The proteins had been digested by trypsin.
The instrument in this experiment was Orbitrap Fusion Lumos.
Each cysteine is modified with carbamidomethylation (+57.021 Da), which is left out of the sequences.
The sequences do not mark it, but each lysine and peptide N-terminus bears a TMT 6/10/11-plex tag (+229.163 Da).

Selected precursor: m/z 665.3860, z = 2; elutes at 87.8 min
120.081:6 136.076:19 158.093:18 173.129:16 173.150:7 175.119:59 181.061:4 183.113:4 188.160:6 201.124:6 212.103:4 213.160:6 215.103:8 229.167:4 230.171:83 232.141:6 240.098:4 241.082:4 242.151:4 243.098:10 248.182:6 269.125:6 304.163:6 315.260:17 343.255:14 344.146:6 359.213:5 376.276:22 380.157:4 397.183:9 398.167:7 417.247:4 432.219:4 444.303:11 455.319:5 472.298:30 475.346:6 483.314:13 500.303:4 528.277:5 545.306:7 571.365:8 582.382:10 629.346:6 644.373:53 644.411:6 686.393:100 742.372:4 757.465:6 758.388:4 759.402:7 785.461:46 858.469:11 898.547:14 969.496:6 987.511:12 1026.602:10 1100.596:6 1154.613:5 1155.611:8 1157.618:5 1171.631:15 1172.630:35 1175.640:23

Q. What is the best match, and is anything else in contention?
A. LEVDVIQER - 0.99

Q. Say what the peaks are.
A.
175.12: y1
304.16: y2
432.22: y3
545.31: y4
644.37: y5
759.40: y6
858.47: y7
987.51: y8
343.26: b1
472.30: b2
571.37: b3
686.39: b4
785.46: b5
898.55: b6
1026.60: b7
158.09: y1-NH3
528.28: y4-NH3
742.37: y6-NH3
969.50: y8-H2O
315.26: a1
444.30: a2
757.47: a5
213.16: internal VI
215.10: internal VD
242.15: internal IQ
344.15: internal EVD
230.17: intact tag

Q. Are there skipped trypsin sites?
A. No site was missed.

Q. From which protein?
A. High mobility group protein 20A (Hmg20a, Q9DC33), residues 266 to 274.

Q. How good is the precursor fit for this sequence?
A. m/z calculated: 665.3824. Resulting error: +5.4 ppm.

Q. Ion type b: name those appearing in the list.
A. b1, b2, b3, b4, b5, b6 and b7.